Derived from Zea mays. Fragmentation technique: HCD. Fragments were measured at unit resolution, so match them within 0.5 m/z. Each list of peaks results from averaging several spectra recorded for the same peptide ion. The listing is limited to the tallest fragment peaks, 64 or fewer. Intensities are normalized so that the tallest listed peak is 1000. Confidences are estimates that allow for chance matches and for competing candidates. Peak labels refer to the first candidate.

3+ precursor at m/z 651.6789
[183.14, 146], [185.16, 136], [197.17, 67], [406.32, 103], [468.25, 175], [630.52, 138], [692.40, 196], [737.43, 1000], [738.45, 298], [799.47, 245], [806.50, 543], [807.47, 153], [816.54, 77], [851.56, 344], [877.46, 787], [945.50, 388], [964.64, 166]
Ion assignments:
mz,ion
406.32,y4
692.40,y7
806.50,y8
877.46,y9
468.25,b4
737.43,b7
738.45,b7 isotope
Ranked matches:
- HAMQVLGLLLANDNGTSAK: fairly high, 90%
Mods: none
Molecular formula: C83H141N25O27S
Monoisotopic mass: 1952.0149 Da
Explained intensity: 63%
Cleavages seen: 6 of 18